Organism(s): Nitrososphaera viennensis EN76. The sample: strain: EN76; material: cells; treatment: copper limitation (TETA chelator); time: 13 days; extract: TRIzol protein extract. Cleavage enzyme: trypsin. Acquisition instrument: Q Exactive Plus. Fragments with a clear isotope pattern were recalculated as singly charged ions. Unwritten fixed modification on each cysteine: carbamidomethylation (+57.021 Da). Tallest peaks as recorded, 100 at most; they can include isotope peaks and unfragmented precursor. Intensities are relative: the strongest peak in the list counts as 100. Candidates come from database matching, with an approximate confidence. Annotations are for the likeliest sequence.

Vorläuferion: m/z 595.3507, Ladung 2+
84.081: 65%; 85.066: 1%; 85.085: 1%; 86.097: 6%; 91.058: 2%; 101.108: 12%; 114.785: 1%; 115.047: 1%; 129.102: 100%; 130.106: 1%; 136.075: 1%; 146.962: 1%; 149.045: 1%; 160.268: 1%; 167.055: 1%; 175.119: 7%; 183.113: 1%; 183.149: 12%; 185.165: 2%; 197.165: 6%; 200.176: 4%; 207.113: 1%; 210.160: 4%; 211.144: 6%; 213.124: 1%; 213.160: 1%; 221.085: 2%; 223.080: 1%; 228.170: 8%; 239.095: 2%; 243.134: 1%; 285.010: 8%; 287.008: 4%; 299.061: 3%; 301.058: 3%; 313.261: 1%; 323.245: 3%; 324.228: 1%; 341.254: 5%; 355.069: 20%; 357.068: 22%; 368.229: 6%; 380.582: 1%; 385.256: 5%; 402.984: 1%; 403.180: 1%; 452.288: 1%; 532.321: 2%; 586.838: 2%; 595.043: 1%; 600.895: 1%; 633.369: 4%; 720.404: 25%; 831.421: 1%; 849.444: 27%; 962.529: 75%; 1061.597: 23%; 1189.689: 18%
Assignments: [(175.119, "y1"), (385.256, "y3"), (532.321, "y4"), (633.369, "y5"), (720.404, "y6"), (849.444, "y7"), (962.529, "y8"), (1061.597, "y9"), (228.170, "b2"), (341.254, "b3"), (368.229, "y3-NH3"), (210.160, "b2-H2O"), (211.144, "b2-NH3"), (323.245, "b3-H2O"), (324.228, "b3-NH3"), (452.288, "b4-H2O"), (101.108, "a1"), (200.176, "a2"), (313.261, "a3"), (586.838, "parent-NH3++"), (1189.689, "parent"), (185.165, "int(VL-CO)"), (213.160, "int(VL)"), (243.134, "int(LE)"), (84.081, "K-NH3 immonium"), (86.097, "L/I immonium"), (85.085, "K-NH3 immonium isotope")]
Proposed sequence: KVLESTFPLR 99%
Formula: C55H92N14O15
Calculated monoisotopic mass: 1188.6867 Da
Error: +0.2 ppm
Share of listed intensity explained: 61%
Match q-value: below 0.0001
Protein's organism: Nitrososphaera viennensis
Residues whose order the peaks leave open: P8-L9